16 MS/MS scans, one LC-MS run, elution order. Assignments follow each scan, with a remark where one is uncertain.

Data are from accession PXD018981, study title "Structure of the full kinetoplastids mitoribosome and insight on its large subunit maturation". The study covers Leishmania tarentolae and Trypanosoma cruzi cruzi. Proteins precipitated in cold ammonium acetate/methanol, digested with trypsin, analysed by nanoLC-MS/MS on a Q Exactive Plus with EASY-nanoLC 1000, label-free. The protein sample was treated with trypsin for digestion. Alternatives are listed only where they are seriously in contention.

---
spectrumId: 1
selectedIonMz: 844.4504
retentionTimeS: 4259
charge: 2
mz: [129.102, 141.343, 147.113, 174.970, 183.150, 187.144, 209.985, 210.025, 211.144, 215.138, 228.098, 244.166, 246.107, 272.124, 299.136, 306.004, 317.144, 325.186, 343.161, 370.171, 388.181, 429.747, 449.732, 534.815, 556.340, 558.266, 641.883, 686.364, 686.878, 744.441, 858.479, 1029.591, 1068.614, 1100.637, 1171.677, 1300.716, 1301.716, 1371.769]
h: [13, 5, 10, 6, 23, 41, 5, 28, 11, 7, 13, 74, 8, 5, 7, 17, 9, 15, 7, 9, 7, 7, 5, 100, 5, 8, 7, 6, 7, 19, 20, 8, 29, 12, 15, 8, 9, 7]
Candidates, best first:
#1 SSAAAEAAQ[Deamidated]TKVQSIPK - 50%
#2 SSAAAEAAQTKVQ[Deamidated]SIPK - 45%
The peaks do not settle the modification site.
Neutral mass: 1686.886 Da
Interpreted peaks, assuming the first:
129.102	y1-H2O
147.113	y1
228.098	b3-H2O
244.166	y2
246.107	b3
272.124	AAE internal
299.136	b4-H2O
317.144	b4
343.161	AAAE internal
370.171	b5-H2O
388.181	b5
686.364	y13++
1029.591	y9
1100.637	y10
1171.677	y11
1300.716	y12
1301.716	y12 isotope
1371.769	y13

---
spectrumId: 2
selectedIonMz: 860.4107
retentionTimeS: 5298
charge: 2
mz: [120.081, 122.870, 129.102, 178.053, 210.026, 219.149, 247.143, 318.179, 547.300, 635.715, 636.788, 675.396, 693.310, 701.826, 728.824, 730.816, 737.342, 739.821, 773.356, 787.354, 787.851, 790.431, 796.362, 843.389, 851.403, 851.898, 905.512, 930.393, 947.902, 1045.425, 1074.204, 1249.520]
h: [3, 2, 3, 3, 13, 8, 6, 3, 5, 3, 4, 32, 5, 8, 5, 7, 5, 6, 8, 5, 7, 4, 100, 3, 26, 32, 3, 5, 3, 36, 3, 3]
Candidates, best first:
#1 VFAPYNSEDARGMIK + a sodium ion in place of a proton (+21.982 Da) (site open) - 90%
Neutral mass: 1718.807 Da
Interpreted peaks:
120.081	imm(F)
129.102	y1-H2O
219.149	a2
247.143	b2
318.179	b3
636.788	b11++
675.396	y6
693.310	y12-NH3++
701.826	y12++
728.824	y13-NH3++
730.816	b13++
737.342	y13++
787.354	b14++
787.851	b14++ isotope
790.431	y7
851.403	precursor-H2O++
851.898	precursor-NH3++
930.393	b8
1045.425	b9

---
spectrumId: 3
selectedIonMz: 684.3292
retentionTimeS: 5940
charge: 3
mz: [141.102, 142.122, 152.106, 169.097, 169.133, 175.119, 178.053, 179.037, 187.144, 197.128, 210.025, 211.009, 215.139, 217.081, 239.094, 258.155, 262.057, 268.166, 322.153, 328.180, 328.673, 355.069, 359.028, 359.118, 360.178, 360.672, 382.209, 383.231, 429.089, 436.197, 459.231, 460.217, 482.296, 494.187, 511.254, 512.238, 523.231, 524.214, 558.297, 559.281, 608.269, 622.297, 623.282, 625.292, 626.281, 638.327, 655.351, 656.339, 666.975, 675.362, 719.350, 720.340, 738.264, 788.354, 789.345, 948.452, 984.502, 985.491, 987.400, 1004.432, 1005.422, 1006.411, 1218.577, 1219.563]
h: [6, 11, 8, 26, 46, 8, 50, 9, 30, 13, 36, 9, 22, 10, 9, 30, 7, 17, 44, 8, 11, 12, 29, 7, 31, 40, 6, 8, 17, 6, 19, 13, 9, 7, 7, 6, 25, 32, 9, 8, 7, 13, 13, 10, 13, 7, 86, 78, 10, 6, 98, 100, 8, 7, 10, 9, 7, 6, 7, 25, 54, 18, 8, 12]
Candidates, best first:
#1 LTPAVNENYTDIPVSN[Deamidated]M[Oxidation]R - 50%
#2 LTPAVNEN[Deamidated]YTDIPVSNM[Oxidation]R - 25%
#3 LTPAVN[Deamidated]ENYTDIPVSNM[Oxidation]R - 15%
The peaks do not settle the modification site.
Neutral mass: 2049.966 Da
Interpreted peaks, assuming the first:
175.119	y1
187.144	a2
197.128	b2-H2O
215.139	b2
258.155	y2-CH4SO
268.166	PAV internal
322.153	y2
328.673	y6-CH4SO++
360.672	y6++
382.209	PAVN internal
383.231	b4
460.217	y4-CH4SO
482.296	b5
494.187	NYTD internal
511.254	PAVNE internal
524.214	y4
559.281	y5-CH4SO
623.282	y5
625.292	PAVNEN internal
656.339	y6-CH4SO
720.340	y6
948.452	y8
985.491	y9-CH4SO
1218.577	b11

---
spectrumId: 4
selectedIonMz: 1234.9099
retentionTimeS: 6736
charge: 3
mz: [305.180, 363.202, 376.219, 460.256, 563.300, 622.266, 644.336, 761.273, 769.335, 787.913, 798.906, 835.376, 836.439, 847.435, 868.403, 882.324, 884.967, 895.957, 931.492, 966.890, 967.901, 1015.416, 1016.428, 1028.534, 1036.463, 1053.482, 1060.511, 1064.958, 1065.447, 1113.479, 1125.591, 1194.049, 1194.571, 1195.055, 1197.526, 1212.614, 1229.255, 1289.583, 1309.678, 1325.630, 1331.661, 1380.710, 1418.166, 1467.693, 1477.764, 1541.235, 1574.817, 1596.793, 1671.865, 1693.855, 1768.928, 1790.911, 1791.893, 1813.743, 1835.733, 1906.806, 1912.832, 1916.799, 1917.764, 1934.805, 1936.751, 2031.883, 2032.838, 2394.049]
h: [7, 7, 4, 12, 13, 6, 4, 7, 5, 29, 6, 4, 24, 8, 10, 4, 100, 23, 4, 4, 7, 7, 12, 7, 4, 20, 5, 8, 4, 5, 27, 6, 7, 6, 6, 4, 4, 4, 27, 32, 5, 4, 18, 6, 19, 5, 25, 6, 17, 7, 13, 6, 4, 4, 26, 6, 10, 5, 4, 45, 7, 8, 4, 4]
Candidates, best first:
#1 FAKC[Carbamidomethyl]DFVGQPGFNDDDVPPPPAPSPPPSAASAAASAK with a sodium ion in place of a proton (+21.982 Da); the site is not settled - 90%
Neutral mass: 3701.708 Da
Interpreted peaks:
305.180	y3
363.202	PPPA internal
376.219	y4
460.256	PPPPA internal
563.300	y13++
622.266	b5
769.335	b6
787.913	y18++
836.439	y19++
868.403	b7
884.967	y20++
931.492	y11
967.901	b17++
1016.428	b18++
1028.534	y12
1036.463	b9-NH3
1053.482	b9
1060.511	y23++
1064.958	b19++
1113.479	b20++
1125.591	y13
1197.526	b22++
1212.614	y14
1289.583	b24++
1309.678	y15
1325.630	y28++
1380.710	y16
1418.166	y30++
1467.693	y31++
1477.764	y17
1541.235	y32++
1574.817	y18
1671.865	y19
1768.928	y20
1835.733	b16
1906.806	a17
1916.799	b17-H2O
1917.764	b17-NH3
1934.805	b17
2394.049	b22

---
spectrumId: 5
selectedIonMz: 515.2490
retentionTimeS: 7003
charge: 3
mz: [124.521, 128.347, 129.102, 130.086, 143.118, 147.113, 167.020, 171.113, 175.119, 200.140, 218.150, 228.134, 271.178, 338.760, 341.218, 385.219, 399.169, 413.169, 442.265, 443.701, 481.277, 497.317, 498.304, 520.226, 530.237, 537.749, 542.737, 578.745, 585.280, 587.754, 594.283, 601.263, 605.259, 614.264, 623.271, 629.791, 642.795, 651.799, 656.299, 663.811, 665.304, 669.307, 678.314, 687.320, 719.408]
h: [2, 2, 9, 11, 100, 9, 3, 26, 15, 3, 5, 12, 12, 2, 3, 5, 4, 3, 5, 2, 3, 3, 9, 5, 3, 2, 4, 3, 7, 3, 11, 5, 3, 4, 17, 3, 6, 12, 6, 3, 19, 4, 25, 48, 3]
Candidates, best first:
#1 GLADISTEMKELAK plus a calcium ion in place of two protons (+37.947 Da), site not determined - 90%
Neutral mass: 1542.725 Da
Interpreted peaks:
129.102	y1-H2O
130.086	y1-NH3
143.118	a2
147.113	y1
171.113	b2
200.140	y2-H2O
218.150	y2
442.265	y4-H2O
443.701	y7++
537.749	y9++
542.737	b10++
585.280	y10-H2O++
594.283	y10++
642.795	y11-H2O++
651.799	y11++
678.314	y12-H2O++
687.320	y12++
719.408	y6

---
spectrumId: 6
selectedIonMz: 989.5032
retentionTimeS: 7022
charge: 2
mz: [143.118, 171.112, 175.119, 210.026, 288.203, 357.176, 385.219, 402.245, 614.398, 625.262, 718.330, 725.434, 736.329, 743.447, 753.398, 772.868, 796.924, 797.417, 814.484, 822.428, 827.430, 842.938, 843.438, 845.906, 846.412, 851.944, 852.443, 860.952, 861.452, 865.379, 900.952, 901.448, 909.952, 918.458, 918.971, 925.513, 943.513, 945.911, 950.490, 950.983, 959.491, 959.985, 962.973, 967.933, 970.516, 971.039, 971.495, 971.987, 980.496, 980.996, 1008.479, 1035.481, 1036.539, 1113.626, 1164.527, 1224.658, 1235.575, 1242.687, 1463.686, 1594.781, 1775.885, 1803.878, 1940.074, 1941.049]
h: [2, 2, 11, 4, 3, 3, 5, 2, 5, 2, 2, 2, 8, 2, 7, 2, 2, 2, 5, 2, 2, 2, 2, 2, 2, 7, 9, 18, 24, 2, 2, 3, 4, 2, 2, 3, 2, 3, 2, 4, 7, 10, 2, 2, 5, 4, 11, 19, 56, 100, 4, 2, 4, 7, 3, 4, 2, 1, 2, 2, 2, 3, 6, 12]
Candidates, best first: no peptide assigned
Neutral mass: 1976.992 Da

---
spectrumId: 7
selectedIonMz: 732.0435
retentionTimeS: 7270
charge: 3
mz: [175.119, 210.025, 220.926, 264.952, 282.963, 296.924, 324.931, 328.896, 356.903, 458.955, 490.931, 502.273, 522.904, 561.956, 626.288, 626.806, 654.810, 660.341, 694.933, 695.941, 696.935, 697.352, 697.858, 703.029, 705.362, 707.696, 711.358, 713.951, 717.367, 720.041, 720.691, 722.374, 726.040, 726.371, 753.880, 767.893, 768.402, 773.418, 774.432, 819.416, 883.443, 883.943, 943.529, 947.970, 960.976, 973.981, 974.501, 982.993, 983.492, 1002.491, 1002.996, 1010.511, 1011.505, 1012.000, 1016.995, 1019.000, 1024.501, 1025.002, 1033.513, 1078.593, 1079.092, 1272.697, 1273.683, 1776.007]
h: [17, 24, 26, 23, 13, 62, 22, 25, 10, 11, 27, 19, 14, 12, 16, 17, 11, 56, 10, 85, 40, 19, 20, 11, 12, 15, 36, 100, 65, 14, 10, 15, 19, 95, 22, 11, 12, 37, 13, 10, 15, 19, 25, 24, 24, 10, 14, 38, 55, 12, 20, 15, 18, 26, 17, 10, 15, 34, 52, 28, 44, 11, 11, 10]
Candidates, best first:
#1 KTAQELNVSLEGIIGTGGGVGR plus a calcium ion in place of two protons (+37.947 Da), site not determined - 40%
#2 another sequence or form - 60%
Neutral mass: 2193.109 Da
Interpreted peaks:
175.119	y1
502.273	y6
626.288	b11++
654.810	b12++
660.341	y8
705.362	y15++
711.358	b13++
726.040	precursor-H2O+++
726.371	precursor-NH3+++
767.893	b14++
768.402	b7-NH3
773.418	y9
883.443	y18++
883.943	y18++ isotope
943.529	y11
973.981	y20-H2O++
982.993	y20++
983.492	y20++ isotope
1010.511	b21++
1024.501	y21-H2O++
1025.002	y21-NH3++
1033.513	y21++

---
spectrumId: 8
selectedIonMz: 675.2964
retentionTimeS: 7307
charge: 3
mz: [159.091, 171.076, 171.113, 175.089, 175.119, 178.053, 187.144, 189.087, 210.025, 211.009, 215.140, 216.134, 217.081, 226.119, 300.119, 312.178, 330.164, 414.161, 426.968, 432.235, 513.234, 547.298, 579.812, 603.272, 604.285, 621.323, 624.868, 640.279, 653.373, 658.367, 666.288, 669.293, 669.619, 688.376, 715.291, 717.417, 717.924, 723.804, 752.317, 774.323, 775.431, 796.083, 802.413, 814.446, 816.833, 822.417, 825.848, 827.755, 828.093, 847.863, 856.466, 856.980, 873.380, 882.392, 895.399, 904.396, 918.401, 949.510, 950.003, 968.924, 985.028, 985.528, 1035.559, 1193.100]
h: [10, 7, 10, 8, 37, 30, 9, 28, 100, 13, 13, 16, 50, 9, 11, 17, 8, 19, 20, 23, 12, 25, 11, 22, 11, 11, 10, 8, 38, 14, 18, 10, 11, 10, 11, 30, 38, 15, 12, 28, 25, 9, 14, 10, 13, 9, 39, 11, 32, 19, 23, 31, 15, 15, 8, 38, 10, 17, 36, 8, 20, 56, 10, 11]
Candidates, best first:
#1 SELFTDIYVGEQYEHR + a calcium ion in place of two protons (+37.947 Da) (site open) - 90%
Neutral mass: 2022.867 Da
Interpreted peaks:
175.119	y1
189.087	a2
217.081	b2
312.178	y2
330.164	b3
603.272	y14+++
604.285	y4
666.288	y10++
669.293	precursor-H2O+++
669.619	precursor-NH3+++
715.291	y11-NH3++
723.804	y11++
774.323	y12++
847.863	y13++
895.399	y14-H2O++
904.396	y14++
968.924	y15++

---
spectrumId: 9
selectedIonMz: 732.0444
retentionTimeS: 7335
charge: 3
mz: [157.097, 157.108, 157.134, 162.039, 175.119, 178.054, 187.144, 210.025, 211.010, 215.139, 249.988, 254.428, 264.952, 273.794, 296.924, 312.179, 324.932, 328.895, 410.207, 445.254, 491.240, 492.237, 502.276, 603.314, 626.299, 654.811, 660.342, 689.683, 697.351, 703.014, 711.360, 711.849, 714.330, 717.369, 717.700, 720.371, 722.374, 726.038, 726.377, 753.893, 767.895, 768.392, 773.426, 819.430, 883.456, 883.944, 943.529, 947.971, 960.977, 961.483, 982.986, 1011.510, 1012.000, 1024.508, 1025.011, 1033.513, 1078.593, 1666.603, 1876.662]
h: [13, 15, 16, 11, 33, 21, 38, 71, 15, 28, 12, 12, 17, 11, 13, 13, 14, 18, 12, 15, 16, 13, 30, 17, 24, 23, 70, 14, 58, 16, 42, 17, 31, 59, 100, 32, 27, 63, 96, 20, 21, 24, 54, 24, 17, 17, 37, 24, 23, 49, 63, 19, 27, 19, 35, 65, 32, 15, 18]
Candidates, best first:
#1 KTAQELNVSLEGIIGTGGGVGR + a calcium ion in place of two protons (+37.947 Da) (site open) - 90%
Neutral mass: 2193.111 Da
Interpreted peaks:
157.097	GV internal
157.108	y1-H2O
175.119	y1
445.254	y5
502.276	y6
603.314	y7
626.299	b11++
654.811	b12++
660.342	y8
711.360	b13++
726.038	precursor-H2O+++
726.377	precursor-NH3+++
767.895	b14++
768.392	b14++ isotope
773.426	y9
883.456	y18++
943.529	y11
982.986	y20++
1024.508	y21-H2O++
1025.011	y21-NH3++
1033.513	y21++

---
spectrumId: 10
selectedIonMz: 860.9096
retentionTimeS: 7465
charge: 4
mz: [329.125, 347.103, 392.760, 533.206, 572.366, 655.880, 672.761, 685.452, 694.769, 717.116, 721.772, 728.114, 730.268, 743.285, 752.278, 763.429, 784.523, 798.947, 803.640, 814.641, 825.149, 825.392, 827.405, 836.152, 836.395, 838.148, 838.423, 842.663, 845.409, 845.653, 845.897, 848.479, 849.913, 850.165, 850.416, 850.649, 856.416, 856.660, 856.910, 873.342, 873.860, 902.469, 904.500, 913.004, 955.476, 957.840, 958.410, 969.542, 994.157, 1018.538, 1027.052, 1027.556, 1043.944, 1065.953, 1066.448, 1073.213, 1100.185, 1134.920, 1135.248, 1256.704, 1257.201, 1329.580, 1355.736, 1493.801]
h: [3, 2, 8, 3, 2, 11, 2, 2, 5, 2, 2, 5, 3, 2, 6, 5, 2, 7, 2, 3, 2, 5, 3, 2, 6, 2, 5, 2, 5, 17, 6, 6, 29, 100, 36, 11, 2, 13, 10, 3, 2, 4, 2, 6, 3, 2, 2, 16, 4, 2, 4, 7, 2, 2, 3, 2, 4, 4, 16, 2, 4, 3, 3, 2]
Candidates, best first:
#1 VSC[Carbamidomethyl]ADC[Carbamidomethyl]PTPYAKDLEVASQPQVSDVLAVARR and a calcium ion in place of two protons (+37.947 Da), position not fixed by the fragments - 40%
#2 another sequence or form - 60%
Neutral mass: 3439.609 Da
Interpreted peaks:
329.125	b3-H2O
392.760	y7++
572.366	y5
655.880	y12++
685.452	y6
694.769	b12++
743.285	b13-H2O++
752.278	b13++
763.429	y14++
784.523	y7
798.947	y15++
836.152	y30++++
848.479	y16++
856.416	precursor-H2O++++
856.660	precursor-NH3++++
856.910	precursor-NH3++++ isotope
873.342	b15++
904.500	y17-NH3++
913.004	y17++
958.410	b17++
969.542	y18++
1018.538	y19-NH3++
1027.052	y19++
1027.556	y19++ isotope
1065.953	b19++
1066.448	b19++ isotope
1256.704	y23++
1257.201	y23++ isotope
1355.736	y25++

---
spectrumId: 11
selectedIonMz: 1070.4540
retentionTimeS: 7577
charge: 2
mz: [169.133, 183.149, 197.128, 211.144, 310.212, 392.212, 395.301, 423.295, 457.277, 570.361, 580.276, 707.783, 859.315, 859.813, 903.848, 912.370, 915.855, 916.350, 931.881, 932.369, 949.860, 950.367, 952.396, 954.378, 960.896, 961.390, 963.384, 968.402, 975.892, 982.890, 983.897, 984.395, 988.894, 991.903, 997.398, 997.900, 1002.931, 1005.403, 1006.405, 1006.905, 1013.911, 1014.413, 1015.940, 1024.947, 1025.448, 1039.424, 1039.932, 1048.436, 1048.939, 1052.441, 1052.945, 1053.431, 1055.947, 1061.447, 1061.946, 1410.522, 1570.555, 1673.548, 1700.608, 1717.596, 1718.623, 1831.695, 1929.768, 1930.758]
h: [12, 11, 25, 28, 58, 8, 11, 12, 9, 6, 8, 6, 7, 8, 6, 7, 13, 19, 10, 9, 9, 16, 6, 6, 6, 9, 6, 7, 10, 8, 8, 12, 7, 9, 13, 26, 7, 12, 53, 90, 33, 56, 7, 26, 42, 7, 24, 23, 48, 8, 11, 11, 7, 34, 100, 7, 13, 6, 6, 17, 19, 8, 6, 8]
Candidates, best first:
#1 IPVIFC[Carbamidomethyl]C[Carbamidomethyl]ENNQFGMGTSK plus a calcium ion in place of two protons (+37.947 Da), site not determined - 40%
#2 another sequence or form - 60%
Neutral mass: 2138.893 Da
Interpreted peaks:
183.149	a2
211.144	b2
310.212	b3
392.212	y4
395.301	a4
423.295	b4
457.277	PVIF internal
570.361	b5
580.276	y6
859.315	y14++
859.813	y14++ isotope
915.855	y15++
916.350	y15++ isotope
1005.403	y17-NH3++
1013.911	y17++
1014.413	y17++ isotope
1039.424	b8-H2O
1061.447	precursor-H2O++
1061.946	precursor-NH3++
1410.522	y12
1570.555	y13
1700.608	y14-NH3
1717.596	y14
1929.768	y16
1930.758	y16 isotope

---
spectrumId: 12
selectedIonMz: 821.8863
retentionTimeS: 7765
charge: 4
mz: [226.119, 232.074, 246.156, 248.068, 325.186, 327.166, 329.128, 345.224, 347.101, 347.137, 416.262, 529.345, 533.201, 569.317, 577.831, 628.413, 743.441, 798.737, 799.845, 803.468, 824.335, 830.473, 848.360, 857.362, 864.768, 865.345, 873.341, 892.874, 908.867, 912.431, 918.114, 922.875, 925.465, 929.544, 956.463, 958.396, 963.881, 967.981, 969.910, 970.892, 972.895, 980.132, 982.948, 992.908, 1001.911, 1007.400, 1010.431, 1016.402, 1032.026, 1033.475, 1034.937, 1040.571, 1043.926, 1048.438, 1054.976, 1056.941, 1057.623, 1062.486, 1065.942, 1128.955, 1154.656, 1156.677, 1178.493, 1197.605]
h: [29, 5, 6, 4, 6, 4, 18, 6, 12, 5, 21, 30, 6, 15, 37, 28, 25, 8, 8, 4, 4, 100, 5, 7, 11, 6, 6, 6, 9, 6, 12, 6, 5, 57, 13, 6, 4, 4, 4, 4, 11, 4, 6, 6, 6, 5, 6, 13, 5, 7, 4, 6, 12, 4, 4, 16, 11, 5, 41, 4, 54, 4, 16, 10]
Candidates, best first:
#1 VSC[Carbamidomethyl]ADC[Carbamidomethyl]PTPYAKDLEVASQPQVSDVLAVAR with a calcium ion in place of two protons (+37.947 Da); the site is not settled - 90%
Neutral mass: 3283.516 Da
Interpreted peaks:
226.119	QP internal
232.074	C[Carbamidomethyl]A internal
246.156	y2
248.068	SC[Carbamidomethyl] internal
325.186	PQV internal
329.128	b3-H2O
345.224	y3
347.101	C[Carbamidomethyl]AD internal
347.137	b3
416.262	y4
529.345	y5
533.201	b5
569.317	y11-NH3++
577.831	y11++
628.413	y6
743.441	y7
798.737	y22+++
830.473	y8
864.768	y24+++
873.341	b15++
918.114	y25+++
922.875	b16++
929.544	y9
956.463	y26+++
958.396	b17++
967.981	y18++
980.132	y27+++
992.908	b18-H2O++
1001.911	b18++
1032.026	y19++
1033.475	y28+++
1040.571	y10-NH3
1056.941	b19-H2O++
1062.486	y29+++
1065.942	b19++
1154.656	y11
1178.493	b21++
1197.605	y22++

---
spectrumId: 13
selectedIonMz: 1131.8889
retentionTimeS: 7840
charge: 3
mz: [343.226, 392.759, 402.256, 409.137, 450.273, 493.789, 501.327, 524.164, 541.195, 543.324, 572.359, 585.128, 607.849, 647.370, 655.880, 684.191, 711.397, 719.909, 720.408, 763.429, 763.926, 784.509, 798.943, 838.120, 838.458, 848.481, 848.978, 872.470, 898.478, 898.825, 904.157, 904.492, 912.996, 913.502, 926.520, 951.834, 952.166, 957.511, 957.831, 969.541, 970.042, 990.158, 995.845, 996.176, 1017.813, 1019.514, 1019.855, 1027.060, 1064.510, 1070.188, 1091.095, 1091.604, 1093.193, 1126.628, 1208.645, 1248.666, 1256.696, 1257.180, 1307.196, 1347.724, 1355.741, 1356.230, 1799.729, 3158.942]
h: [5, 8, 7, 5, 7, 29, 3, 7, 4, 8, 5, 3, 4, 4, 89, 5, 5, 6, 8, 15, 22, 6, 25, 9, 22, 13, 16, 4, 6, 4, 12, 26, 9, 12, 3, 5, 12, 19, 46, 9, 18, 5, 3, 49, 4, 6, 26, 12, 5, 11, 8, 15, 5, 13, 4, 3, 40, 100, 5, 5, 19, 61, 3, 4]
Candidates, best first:
#1 VSC[Trioxidation]ADC[Carbamidomethyl]PTPYAKDLEVASQPQVSDVLAVARR - 85%
#2 another sequence or form - 15%
Modifications: trioxidation on C3 and carbamidomethylation on C6 | Calculated mass: 3392.6341 Da | Neutral mass: 3392.645 Da
Interpreted peaks:
343.226	y6++
392.759	y7++
402.256	y3
409.137	b4
450.273	y8++
493.789	y9++
501.327	y4
524.164	b5
543.324	y10++
572.359	y5
647.370	y12-NH3++
655.880	y12++
684.191	b6
711.397	y13-NH3++
719.909	y13++
720.408	y13++ isotope
763.429	y14++
763.926	y14++ isotope
784.509	y7
798.943	y15++
848.481	y16++
848.978	y16++ isotope
904.492	y17-NH3++
912.996	y17++
913.502	y17++ isotope
969.541	y18++
970.042	y18++ isotope
1019.514	y28+++
1027.060	y19++
1091.095	y20++
1091.604	y20++ isotope
1126.628	y21++
1307.196	y24++
1355.741	y25++

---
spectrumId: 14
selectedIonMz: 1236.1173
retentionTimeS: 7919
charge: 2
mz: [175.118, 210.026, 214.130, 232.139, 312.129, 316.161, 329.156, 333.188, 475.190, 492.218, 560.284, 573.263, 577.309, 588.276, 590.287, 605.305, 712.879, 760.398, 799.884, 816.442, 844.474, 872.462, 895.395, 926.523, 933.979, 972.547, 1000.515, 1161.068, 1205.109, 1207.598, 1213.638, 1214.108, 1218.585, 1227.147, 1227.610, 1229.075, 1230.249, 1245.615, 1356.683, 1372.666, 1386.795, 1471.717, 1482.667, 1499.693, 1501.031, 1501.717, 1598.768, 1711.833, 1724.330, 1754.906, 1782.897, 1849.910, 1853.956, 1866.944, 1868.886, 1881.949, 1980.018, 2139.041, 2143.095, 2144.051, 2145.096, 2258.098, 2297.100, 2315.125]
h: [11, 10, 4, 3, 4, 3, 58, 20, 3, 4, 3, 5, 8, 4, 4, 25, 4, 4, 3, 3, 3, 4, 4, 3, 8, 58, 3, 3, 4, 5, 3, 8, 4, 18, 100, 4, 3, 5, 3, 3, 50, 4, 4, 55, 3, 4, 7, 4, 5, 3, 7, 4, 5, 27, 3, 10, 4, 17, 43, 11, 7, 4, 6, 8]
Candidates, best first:
#1 RGDYIPGLQVDGMD[Dehydrated]VLAVQEGTR - 45%
#2 RGDYIPGLQVD[Dehydrated]GMDVLAVQEGTR - 40%
#3 another sequence or form - 15%
The peaks do not settle the modification site.
Neutral mass: 2470.220 Da
Interpreted peaks, assuming the first:
175.118	y1
214.130	b2
312.129	b3-NH3
316.161	y3-NH3
329.156	b3
333.188	y3
475.190	b4-NH3
492.218	b4
573.263	y5-NH3
577.309	a5
588.276	b5-NH3
590.287	y5
605.305	b5
760.398	y7
799.884	b15++
872.462	b8
933.979	y18++
972.547	y9
1000.515	b9
1227.610	precursor-NH3++
1372.666	y13
1471.717	y14
1482.667	b14-NH3
1499.693	b14
1598.768	b15
1711.833	b16
1782.897	b17
1849.910	y18-NH3
1853.956	a18
1866.944	y18
1881.949	b18
1980.018	y19
2139.041	b20
2143.095	y20
2258.098	y21
2297.100	b22
2315.125	y22

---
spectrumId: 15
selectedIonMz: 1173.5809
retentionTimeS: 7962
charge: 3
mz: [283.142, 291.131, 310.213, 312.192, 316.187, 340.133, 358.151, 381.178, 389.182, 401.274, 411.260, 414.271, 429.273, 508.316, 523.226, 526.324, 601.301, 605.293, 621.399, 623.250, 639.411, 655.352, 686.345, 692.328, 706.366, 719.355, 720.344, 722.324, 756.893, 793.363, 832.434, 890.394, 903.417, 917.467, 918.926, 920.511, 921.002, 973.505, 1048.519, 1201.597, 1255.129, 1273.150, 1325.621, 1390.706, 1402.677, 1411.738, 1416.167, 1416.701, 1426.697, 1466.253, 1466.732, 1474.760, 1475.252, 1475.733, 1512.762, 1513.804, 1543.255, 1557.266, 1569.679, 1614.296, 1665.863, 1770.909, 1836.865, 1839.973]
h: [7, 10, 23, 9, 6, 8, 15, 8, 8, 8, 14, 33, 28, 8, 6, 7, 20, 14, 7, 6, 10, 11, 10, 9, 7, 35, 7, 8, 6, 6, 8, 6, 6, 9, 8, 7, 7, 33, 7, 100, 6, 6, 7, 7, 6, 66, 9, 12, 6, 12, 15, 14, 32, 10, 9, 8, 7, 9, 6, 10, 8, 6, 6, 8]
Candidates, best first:
#1 QMPAPDVATVAATSKLTPAVN[Deamidated]ENYTDIPVSNM[Oxidation]R - 85%
#2 another sequence or form - 15%
Modifications: deamidation on N21 and oxidation on M32 | Calculated mass: 3517.7069 Da | Neutral mass: 3517.721 Da
Interpreted peaks:
340.133	b3-NH3
523.226	y4
623.250	b6-NH3
655.352	y6-CH4SO
719.355	y6
722.324	b7-NH3
793.363	b8-NH3
832.434	y7
917.467	b19-NH3++
918.926	y16++
1048.519	y9
1255.129	y23++
1325.621	y11
1390.706	y26++
1569.679	y13
1665.863	b17-NH3
1836.865	y16

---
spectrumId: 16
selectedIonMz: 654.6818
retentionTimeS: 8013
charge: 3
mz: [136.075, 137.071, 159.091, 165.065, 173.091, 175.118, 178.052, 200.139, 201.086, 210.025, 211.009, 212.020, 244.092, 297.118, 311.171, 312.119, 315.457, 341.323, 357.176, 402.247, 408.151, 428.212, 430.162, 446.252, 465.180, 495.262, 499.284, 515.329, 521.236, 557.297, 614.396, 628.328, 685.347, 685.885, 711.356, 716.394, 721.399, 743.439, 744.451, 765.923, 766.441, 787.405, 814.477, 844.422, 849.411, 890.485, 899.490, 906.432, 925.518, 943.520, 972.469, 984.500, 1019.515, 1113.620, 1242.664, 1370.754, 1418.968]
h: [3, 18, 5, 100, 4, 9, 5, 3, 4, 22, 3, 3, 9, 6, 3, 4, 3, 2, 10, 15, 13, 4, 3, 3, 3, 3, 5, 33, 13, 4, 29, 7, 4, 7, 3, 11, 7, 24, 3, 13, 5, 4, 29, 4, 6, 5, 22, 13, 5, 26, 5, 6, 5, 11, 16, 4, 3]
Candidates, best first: unknown
Neutral mass: 1961.024 Da